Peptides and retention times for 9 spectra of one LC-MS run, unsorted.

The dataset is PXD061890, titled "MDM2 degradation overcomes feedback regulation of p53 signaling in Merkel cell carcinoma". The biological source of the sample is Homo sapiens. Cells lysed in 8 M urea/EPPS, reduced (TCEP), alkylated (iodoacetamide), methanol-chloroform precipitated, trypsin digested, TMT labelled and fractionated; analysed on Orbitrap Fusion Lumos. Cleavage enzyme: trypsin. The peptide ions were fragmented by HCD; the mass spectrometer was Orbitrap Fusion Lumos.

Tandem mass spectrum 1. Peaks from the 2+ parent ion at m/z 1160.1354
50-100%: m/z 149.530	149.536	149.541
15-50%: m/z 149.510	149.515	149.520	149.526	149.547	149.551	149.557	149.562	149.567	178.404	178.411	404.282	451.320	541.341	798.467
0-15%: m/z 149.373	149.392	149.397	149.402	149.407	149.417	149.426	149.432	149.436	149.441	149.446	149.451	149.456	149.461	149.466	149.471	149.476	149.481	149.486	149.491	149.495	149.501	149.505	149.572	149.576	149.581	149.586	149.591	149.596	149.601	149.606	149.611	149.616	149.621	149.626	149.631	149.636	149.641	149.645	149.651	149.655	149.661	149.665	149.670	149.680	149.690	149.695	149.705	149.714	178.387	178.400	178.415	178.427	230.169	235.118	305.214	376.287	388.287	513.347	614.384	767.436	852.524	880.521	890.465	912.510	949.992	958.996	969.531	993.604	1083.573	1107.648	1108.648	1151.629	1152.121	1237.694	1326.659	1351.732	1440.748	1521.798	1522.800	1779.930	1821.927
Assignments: 305.214 (intact tag), 376.287 (a1), 404.282 (b1), 451.320 (y1), 513.347 (a2), 541.341 (b2), 614.384 (y2), 767.436 (b4), 798.467 (y4), 852.524 (a5), 880.521 (b5), 912.510 (y5), 969.531 (y6), 993.604 (b6), 1083.573 (y7), 1107.648 (b7), 1108.648 (b7 13C), 1151.629 (precursor-NH3 2+), 1326.659 (y9), 1521.798 (b11), 1522.800 (b11 13C)
Candidate: [TMTpro]-VHPEIINENGNPSYK[TMTpro]
Confidence in the match: 99%
Other candidates: none found
Recorded at 21.4 min

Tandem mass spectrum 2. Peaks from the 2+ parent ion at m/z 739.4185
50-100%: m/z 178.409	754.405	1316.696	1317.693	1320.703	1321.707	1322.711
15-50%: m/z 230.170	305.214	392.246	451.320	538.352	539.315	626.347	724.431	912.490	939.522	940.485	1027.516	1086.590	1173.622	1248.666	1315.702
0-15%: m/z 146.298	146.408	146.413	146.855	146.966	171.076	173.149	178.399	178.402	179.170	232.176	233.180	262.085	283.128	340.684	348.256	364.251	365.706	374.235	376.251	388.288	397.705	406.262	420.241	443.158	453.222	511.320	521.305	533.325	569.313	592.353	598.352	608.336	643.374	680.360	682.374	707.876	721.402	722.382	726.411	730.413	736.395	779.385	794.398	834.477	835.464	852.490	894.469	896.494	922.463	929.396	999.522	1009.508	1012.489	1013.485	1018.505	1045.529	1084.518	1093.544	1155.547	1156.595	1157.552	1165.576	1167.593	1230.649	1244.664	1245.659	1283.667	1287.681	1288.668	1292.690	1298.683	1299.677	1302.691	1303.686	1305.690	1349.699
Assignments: 305.214 (intact tag), 364.251 (a1), 392.246 (b1), 451.320 (y1), 511.320 (a2), 521.305 (b2-H2O), 538.352 (y2), 539.315 (b2), 598.352 (a3), 608.336 (b3-H2O), 626.347 (b3), 724.431 (y3), 726.411 (a4), 730.413 (precursor-H2O 2+), 736.395 (b4-H2O), 754.405 (b4), 834.477 (y4-H2O), 835.464 (y4-NH3), 852.490 (y4), 912.490 (a5), 939.522 (y5), 940.485 (b5), 999.522 (a6), 1009.508 (b6-H2O), 1027.516 (b6), 1086.590 (y6)
Candidate: [TMTpro]-SFSQWSK[TMTpro]
Confidence in the match: 99%
Other candidates: none found
Recorded at 25.5 min

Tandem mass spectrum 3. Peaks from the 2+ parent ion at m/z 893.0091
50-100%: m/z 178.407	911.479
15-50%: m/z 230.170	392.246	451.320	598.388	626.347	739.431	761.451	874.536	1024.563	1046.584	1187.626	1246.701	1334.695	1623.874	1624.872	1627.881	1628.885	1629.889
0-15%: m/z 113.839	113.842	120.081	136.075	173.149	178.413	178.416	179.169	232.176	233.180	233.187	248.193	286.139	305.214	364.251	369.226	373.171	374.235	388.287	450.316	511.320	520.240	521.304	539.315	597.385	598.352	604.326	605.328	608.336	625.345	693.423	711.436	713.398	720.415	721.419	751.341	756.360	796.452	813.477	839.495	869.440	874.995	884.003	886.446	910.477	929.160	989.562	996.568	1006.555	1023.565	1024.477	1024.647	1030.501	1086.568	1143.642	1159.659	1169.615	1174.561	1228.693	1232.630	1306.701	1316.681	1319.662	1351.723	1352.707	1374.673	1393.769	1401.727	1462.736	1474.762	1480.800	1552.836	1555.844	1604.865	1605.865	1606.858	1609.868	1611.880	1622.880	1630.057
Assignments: 120.081 (imm. F), 136.075 (imm. Y), 286.139 (internal LGD), 305.214 (intact tag), 364.251 (a1), 373.171 (internal SLGD), 392.246 (b1), 451.320 (y1), 511.320 (a2), 521.304 (b2-H2O), 539.315 (b2), 598.352 (a3), 598.388 (y2), 608.336 (b3-H2O), 626.347 (b3), 711.436 (a4), 721.419 (b4-H2O), 739.431 (b4), 761.451 (y3), 796.452 (b5), 874.536 (y4), 884.003 (precursor-H2O 2+), 911.479 (b6), 989.562 (y5), 996.568 (a7), 1006.555 (b7-H2O), 1024.563 (b7), 1046.584 (y6), 1159.659 (y7), 1169.615 (b8-H2O), 1187.626 (b8), 1228.693 (y8-H2O), 1246.701 (y8), 1306.701 (a9), 1316.681 (b9-H2O), 1334.695 (b9), 1393.769 (y9)
Candidate: [TMTpro]-SFSLGDIYFK[TMTpro]
Confidence in the match: 99%
Other candidates: none found
Recorded at 73.0 min

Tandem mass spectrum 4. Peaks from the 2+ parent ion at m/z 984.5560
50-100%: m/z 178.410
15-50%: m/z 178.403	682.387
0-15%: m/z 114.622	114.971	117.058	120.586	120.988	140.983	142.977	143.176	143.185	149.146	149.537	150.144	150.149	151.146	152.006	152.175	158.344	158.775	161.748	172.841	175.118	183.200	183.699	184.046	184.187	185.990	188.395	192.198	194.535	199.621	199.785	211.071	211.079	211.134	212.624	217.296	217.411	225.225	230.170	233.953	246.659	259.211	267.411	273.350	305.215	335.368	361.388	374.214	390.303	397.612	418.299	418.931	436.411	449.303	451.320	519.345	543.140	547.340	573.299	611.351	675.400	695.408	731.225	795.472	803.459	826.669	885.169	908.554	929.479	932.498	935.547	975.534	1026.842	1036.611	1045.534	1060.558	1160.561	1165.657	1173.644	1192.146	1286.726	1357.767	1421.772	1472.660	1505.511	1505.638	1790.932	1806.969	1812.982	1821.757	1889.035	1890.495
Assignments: 305.215 (intact tag), 390.303 (a1), 418.299 (b1), 451.320 (y1), 519.345 (a2), 547.340 (b2), 611.351 (y2), 675.400 (b3), 682.387 (y3), 795.472 (y4), 803.459 (b4), 908.554 (y5), 932.498 (b5), 1036.611 (y6), 1060.558 (b6), 1165.657 (y7), 1173.644 (b7), 1286.726 (b8), 1357.767 (b9), 1421.772 (y9)
Candidate: [TMTpro]-LEQQEQLLAC[Carbamidomethyl]K[TMTpro]
Confidence in the match: 99%
Other candidates: none found
Recorded at 36.4 min

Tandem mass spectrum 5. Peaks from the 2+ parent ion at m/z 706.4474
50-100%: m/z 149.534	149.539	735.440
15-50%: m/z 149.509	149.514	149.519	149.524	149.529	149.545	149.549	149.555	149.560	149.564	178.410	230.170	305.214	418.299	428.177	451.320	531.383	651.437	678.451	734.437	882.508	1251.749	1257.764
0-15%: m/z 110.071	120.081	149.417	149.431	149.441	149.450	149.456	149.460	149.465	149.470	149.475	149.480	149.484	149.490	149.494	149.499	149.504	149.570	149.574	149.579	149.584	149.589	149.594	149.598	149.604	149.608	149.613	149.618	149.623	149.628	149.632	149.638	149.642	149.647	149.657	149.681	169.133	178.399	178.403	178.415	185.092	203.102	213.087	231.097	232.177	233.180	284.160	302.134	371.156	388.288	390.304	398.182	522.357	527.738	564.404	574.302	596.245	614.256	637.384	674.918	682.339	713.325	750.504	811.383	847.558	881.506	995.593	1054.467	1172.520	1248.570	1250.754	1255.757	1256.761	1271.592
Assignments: 120.081 (imm. F), 305.214 (intact tag), 390.304 (a1), 418.299 (b1), 451.320 (y1), 531.383 (b2), 637.384 (y3), 678.451 (b3), 734.437 (y4), 881.506 (y5)
Candidate: [TMTpro]-LIFPGEK[TMTpro]
Confidence in the match: 95%
Other candidates: none found
Recorded at 48.2 min

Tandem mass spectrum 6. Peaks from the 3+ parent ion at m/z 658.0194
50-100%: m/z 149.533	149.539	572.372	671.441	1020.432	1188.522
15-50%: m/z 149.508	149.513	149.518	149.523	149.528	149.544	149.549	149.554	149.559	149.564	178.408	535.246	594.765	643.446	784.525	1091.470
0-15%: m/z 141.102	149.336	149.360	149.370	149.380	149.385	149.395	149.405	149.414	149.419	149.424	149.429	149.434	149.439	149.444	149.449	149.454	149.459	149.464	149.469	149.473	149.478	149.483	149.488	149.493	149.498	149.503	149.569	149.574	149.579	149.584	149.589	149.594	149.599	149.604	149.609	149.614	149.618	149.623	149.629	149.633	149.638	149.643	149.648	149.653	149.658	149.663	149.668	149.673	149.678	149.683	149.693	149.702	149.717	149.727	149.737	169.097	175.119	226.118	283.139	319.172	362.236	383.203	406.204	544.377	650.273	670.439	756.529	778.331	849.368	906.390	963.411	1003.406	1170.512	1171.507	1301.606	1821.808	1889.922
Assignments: 141.102 (internal PA-CO), 169.097 (internal PA), 175.119 (y1), 226.118 (internal PAG), 283.139 (internal PAGG), 319.172 (y3), 362.236 (b1), 406.204 (y4), 535.246 (y5), 544.377 (a3), 572.372 (b3), 594.765 (y13 2+), 643.446 (a4), 650.273 (y6), 671.441 (b4), 756.529 (a5), 778.331 (y7), 784.525 (b5), 849.368 (y8), 906.390 (y9), 963.411 (y10), 1003.406 (y11-NH3), 1020.432 (y11), 1091.470 (y12), 1170.512 (y13-H2O), 1171.507 (y13-NH3), 1188.522 (y13), 1301.606 (y14)
Candidate: [TMTpro]-GPLVLPAGGGAQDESGSR
Confidence in the match: 99%
Other candidates: none found
Recorded at 27.8 min

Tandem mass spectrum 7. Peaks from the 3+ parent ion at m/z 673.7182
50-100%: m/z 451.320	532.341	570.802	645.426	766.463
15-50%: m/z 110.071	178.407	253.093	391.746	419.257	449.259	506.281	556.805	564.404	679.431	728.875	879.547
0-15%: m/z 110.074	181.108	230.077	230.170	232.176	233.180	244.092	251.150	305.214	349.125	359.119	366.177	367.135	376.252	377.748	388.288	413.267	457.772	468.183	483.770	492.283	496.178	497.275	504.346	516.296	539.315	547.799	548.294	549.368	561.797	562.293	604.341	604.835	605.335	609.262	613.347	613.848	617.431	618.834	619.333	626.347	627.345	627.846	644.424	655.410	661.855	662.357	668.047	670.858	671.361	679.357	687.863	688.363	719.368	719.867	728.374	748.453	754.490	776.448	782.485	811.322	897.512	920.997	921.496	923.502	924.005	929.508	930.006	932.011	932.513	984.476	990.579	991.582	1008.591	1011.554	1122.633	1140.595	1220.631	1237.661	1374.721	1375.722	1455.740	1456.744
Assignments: 110.071 (imm. H), 230.077 (internal DN), 244.092 (internal NE), 251.150 (internal LH), 253.093 (internal HD), 305.214 (intact tag), 359.119 (internal DNE), 366.177 (internal LHD), 367.135 (internal HDN), 391.746 (b4 2+), 419.257 (b1), 449.259 (b5 2+), 451.320 (y1), 496.178 (internal HDNE), 497.275 (b6-H2O 2+), 504.346 (a2), 506.281 (b6 2+), 532.341 (b2), 561.797 (b7-H2O 2+), 562.293 (b7-NH3 2+), 564.404 (y2), 570.802 (b7 2+), 617.431 (a3), 618.834 (b8-NH3 2+), 619.333 (y8 2+), 627.345 (b8 2+), 627.846 (b8 2+ 13C), 645.426 (b3), 661.855 (b9-H2O 2+), 662.357 (b9-H2O 2+ 13C), 668.047 (precursor-NH3 3+), 670.858 (b9 2+), 671.361 (b9 2+ 13C), 679.431 (y3), 687.863 (y9 2+), 688.363 (y9 2+ 13C), 719.368 (b10-H2O 2+), 719.867 (b10-NH3 2+), 728.374 (b10 2+), 728.875 (b10 2+ 13C), 748.453 (y4-H2O), 754.490 (a4), 766.463 (y4), 782.485 (b4), 879.547 (y5), 897.512 (b5), 990.579 (y6-H2O), 991.582 (y6-H2O 13C), 1008.591 (y6), 1011.554 (b6), 1122.633 (y7), 1140.595 (b7), 1220.631 (y8-NH3), 1237.661 (y8), 1374.721 (y9), 1375.722 (y9 13C), 1455.740 (b10), 1456.744 (b10 13C)
Candidate: [TMTpro]-NLLHDNELSDLK[TMTpro]
Confidence in the match: 99%
Other candidates: none found
Recorded at 41.0 min

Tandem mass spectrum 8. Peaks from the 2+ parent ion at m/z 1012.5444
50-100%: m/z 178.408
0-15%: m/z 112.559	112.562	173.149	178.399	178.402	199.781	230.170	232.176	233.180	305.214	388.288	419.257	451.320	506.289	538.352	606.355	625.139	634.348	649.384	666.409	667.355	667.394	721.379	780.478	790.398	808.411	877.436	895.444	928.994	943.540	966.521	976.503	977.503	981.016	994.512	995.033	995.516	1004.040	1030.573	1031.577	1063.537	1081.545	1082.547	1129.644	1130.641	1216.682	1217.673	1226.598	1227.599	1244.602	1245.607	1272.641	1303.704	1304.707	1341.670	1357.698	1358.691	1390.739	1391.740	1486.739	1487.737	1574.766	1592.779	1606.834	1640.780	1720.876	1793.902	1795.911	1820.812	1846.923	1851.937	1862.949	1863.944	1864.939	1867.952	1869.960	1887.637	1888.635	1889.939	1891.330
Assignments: 305.214 (intact tag), 419.257 (b1), 451.320 (y1), 506.289 (b2), 538.352 (y2), 606.355 (a3), 634.348 (b3), 649.384 (y3-H2O), 667.394 (y3), 721.379 (b4), 780.478 (y4), 790.398 (b5-H2O), 808.411 (b5), 877.436 (b6-H2O), 895.444 (b6), 943.540 (y5), 966.521 (a7), 976.503 (b7-H2O), 977.503 (b7-H2O 13C), 994.512 (b7), 995.516 (b7 13C), 1030.573 (y6), 1031.577 (y6 13C), 1063.537 (b8-H2O), 1081.545 (b8), 1082.547 (b8 13C), 1129.644 (y7), 1216.682 (y8), 1226.598 (b9-H2O), 1244.602 (b9), 1303.704 (y9), 1357.698 (b10), 1390.739 (y10), 1486.739 (b11)
Candidate: [TMTpro]-NSQSSSVSYLESK[TMTpro]
Confidence in the match: 99%
Other candidates: none found
Recorded at 18.3 min

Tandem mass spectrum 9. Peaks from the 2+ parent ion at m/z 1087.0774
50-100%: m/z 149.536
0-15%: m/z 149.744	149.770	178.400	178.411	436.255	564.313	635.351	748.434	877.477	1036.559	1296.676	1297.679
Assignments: 436.255 (b1), 564.313 (b2), 635.351 (b3), 748.434 (b4), 877.477 (b5), 1036.559 (y7), 1296.676 (y9)
Candidate: [TMTpro]-MQALEPYPANESSK[TMTpro]
Confidence in the match: 90%
Other candidates: none found
Recorded at 31.4 min